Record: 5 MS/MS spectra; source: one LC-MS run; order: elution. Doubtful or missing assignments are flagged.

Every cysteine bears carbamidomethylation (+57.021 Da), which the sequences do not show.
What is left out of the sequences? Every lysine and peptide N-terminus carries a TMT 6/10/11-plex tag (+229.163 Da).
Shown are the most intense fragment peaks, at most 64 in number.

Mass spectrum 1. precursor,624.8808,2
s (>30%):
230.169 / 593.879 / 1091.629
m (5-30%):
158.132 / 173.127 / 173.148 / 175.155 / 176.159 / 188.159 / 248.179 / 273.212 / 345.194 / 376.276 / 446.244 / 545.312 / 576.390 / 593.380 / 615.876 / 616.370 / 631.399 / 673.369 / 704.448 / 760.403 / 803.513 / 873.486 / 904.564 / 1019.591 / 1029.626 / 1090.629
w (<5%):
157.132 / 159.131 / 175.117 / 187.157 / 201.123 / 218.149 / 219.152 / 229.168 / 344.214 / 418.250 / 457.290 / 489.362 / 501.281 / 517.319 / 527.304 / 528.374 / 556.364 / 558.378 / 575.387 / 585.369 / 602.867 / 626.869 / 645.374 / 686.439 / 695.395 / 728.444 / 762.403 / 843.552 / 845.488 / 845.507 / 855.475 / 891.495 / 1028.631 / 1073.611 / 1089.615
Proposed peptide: DTVQSLK
How sure: 85%
Modifications: only the fixed ones
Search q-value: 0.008
Ion assignments:
230.169: whole tag
344.214: y4-17^2+
345.194: b1
376.276: y1
418.250: a2
446.244: b2
489.362: y2
517.319: a3
527.304: b3-18
545.312: b3
558.378: y3-18
576.390: y3
615.876: parent-18^2+
616.370: parent-17^2+
645.374: a4
673.369: b4
686.439: y4-18
704.448: y4
760.403: b5
803.513: y5
845.488: a6
855.475: b6-18
873.486: b6
904.564: y6

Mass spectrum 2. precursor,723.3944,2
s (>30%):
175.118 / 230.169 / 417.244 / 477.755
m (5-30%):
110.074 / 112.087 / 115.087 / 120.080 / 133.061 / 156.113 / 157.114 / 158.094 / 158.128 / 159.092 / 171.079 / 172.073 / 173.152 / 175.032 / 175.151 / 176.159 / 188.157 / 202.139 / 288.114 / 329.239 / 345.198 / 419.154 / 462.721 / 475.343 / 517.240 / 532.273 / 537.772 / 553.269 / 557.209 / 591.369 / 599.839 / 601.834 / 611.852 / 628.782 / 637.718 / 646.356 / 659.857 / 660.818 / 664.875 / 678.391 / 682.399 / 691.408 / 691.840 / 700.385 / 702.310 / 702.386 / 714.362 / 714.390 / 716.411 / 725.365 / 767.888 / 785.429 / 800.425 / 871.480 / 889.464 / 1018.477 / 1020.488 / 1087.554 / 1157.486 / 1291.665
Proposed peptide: VVEGDAATDALR
How sure: 60%
Ion assignments:
112.087: Imm-R-17
158.094: y1-17
175.118: y1
230.169: whole tag
329.239: b1
646.356: y6
714.390: parent-18^2+
800.425: b6
871.480: b7
1018.477: y10
1087.554: b9

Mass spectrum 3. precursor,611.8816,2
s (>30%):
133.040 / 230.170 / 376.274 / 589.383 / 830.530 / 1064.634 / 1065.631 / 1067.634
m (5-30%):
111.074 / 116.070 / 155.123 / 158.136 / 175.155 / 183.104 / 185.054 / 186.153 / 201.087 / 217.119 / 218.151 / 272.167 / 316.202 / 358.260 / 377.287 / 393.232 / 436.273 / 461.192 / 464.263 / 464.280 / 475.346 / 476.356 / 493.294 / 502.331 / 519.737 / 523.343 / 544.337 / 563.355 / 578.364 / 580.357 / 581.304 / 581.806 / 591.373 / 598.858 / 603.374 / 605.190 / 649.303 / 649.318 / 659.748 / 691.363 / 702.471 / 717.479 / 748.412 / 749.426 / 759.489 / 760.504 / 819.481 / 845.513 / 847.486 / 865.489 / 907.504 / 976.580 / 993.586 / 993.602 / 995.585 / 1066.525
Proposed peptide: YAGINVK
How sure: 85%
Modifications: only the fixed ones
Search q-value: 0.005
Ion assignments:
230.170: whole tag
376.274: y1
393.232: b1
436.273: a2
464.263: b2
475.346: y2
493.294: a3
589.383: y3
603.374: parent-17^2+
702.471: y4
748.412: b5
759.489: y5
830.530: y6
847.486: b6

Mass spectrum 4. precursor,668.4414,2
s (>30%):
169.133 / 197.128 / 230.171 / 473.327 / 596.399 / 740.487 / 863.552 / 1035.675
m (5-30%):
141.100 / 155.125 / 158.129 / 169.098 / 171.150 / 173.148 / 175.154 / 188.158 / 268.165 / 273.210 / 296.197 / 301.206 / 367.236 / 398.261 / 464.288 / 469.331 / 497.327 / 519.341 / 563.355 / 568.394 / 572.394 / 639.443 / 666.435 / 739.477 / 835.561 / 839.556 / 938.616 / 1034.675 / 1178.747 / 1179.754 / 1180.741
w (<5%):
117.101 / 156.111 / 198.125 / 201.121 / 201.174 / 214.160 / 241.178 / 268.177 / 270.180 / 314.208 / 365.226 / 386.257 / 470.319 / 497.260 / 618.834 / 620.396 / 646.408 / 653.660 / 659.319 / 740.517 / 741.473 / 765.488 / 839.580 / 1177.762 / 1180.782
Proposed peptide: APVVAPVPK
How sure: 80%
Ion assignments:
169.098: AP internal
169.133: PV-28 internal
197.128: PV internal
230.171: whole tag
268.165: VAP internal
270.180: VVA internal
273.210: a1
296.197: PVV internal
301.206: b1
367.236: PVVA internal
398.261: b2
464.288: PVVAP internal
469.331: a3
473.327: y2
497.327: b3
563.355: PVVAPV internal
572.394: y3
596.399: b4
740.487: y5
835.561: a7
839.556: y6
863.552: b7
938.616: y7
1035.675: y8

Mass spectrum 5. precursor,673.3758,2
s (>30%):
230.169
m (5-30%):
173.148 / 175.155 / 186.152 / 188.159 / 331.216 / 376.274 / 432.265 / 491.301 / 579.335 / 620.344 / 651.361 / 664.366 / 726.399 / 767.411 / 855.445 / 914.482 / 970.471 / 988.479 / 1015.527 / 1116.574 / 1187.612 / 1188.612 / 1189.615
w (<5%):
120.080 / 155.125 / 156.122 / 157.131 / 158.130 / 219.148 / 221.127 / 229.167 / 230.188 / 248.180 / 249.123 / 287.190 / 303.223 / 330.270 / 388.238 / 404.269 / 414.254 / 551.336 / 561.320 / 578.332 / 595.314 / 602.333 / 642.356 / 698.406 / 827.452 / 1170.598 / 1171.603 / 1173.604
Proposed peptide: TTFFEDK
How sure: 95%
Modifications: only the fixed ones
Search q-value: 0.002
Ion assignments:
120.080: Imm-F
230.169: whole tag
303.223: a1
331.216: b1
376.274: y1
404.269: a2
414.254: b2-18
432.265: b2
491.301: y2
551.336: a3
561.320: b3-18
579.335: b3
602.333: y3-18
620.344: y3
664.366: parent-18^2+
698.406: a4
726.399: b4
767.411: y4
827.452: a5
855.445: b5
914.482: y5
970.471: b6
1015.527: y6

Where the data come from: The study profiles the proteins of extracellular vesicles isolated from the culture medium of the microalga Haematococcus pluvialis at three growth stages (green vegetative motile, green nonmotile, red nonmotile cyst), grown under high light and sodium acetate stress. Two biological replicates per stage were TMT-labelled, pooled, and fractionated by HPLC before LC-MS/MS. Sample details: organism: Haematococcus pluvialis; material: extracellular vesicles from culture medium; treatment: high light (350 µmol/m2/s) and sodium acetate (45 mM) stress; extract: exosome protein extraction kit, tryptic peptides; method: TMT labelling, HPLC fractionation, LC-MS/MS. Enzyme used for proteolysis: trypsin.